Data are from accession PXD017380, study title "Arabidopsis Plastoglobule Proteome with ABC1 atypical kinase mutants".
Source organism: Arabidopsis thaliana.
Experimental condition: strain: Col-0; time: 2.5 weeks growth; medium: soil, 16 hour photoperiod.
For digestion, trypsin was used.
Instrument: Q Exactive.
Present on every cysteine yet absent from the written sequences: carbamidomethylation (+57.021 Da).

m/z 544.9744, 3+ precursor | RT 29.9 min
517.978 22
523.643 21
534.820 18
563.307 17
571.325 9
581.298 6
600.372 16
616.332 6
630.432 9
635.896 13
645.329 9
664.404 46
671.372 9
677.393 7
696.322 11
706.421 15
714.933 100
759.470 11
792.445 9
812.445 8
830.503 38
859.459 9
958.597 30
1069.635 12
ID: GM[+15.9949]TGAIQKAEEILKK (99%)
Mods: oxidation on M2
Elemental formula: C70H125N19O23S
Calculated mass: 1631.8916 Da
Bonds covered: 8 of 14
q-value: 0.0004
From protein: Cysteine synthase, chloroplastic/chromoplastic (OASB, P47999)
Taxon: Arabidopsis thaliana
Order taken from the database: G1-M2, I6-Q7, E11-K15
Fragment annotation:
* 630.432 = y5
* 759.470 = y6
* 830.503 = y7
* 958.597 = y8
* 600.372 = y10^2
* 635.896 = y11^2
* 664.404 = y12^2
* 714.933 = y13^2
* 1069.635 = y9-17
* 534.820 = y9-18^2
* 706.421 = y13-17^2
* 523.643 = precursor-64^3